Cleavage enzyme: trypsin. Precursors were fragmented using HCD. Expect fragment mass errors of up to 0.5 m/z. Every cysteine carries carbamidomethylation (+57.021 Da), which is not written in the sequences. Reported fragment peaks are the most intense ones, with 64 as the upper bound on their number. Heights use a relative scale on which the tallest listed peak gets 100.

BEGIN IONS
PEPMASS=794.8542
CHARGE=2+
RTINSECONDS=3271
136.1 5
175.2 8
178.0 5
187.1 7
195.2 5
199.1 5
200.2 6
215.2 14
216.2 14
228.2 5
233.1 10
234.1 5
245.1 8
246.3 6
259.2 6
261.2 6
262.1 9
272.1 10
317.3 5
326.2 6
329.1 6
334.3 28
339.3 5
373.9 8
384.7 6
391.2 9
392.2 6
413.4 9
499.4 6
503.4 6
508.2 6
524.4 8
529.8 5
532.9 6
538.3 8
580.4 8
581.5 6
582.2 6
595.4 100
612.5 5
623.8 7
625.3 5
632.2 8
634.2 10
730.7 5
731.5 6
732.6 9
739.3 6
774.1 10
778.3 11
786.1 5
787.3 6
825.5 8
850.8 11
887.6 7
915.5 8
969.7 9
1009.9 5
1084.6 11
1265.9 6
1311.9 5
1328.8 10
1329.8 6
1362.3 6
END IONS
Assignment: FLDEDATYTEEQK (probable)
Mods: none; Monoisotopic mass: 1587.6940 Da; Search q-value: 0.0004; Protein's organism: Deinococcus radiodurans; Neutral mass: 1587.694 Da; Order taken from the database: F1-L2, D3-E4, A6-Y8, T9-K13
Peak identities:
- y9, 1084.6
- a2, 233.1
- y11, 1328.8
- y5, 634.2
- y8, 969.7
- y11 13C, 1329.8
- b2, 261.2
- precursor-H2O++, 786.1
- immonium Y, 136.1